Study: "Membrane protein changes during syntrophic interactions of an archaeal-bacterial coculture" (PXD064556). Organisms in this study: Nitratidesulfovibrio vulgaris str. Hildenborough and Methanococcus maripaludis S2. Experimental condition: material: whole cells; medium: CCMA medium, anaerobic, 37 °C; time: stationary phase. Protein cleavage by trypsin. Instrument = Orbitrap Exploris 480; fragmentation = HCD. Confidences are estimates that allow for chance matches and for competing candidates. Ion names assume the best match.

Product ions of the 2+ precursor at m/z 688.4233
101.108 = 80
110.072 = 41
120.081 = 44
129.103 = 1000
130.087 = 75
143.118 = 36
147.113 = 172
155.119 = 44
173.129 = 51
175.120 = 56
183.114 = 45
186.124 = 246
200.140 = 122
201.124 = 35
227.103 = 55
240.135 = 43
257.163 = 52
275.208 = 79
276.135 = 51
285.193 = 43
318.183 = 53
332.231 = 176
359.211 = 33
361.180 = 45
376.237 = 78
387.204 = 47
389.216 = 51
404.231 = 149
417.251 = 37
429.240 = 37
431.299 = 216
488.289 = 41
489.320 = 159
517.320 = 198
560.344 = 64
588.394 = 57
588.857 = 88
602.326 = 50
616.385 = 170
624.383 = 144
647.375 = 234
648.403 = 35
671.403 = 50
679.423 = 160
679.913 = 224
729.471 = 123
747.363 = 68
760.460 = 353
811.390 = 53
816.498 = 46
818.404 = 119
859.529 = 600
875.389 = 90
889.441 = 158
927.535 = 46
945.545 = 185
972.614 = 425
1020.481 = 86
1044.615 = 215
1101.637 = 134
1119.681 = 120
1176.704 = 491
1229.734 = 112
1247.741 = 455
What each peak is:
- 147.113: y1
- 275.208: y2
- 332.231: y3
- 431.299: y4
- 560.344: y5
- 647.375: y6
- 760.460: y7
- 859.529: y8
- 972.614: y9
- 1119.681: y10
- 1176.704: y11
- 588.857: y11^2
- 1247.741: y12
- 200.140: b2
- 257.163: b3
- 404.231: b4
- 517.320: b5
- 616.385: b6
- 729.471: b7
- 816.498: b8
- 945.545: b9
- 1044.615: b10
- 1101.637: b11
- 1229.734: b12
- 129.103: y1-18
- 130.087: y1-17
- 183.114: b2-17
- 240.135: b3-17
- 387.204: b4-17
- 927.535: b9-18
- 101.108: a1
- 376.237: a4
- 489.320: a5
- 588.394: a6
- 679.423: precursor-18^2
- 679.913: precursor-17^2
- 173.129: int LS-28
- 186.124: int GK
- 201.124: int LS
- 276.135: int AGF
- 285.193: int VGK
- 318.183: int GFI
- 417.251: int GFIV
- 120.081: immonium F
Assignment: KAGFIVLSEVGKK
How sure: very strong
Other candidates: none found
Formula: C64H110N16O17
Theoretical neutral mass: 1374.8235 Da
Matched intensity: 85%
Backbone bonds with an ion: 12 of 12
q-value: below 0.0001
Species: Methanococcus maripaludis
Observed mass: 1374.832 Da
Order not fixed by the main ion series: none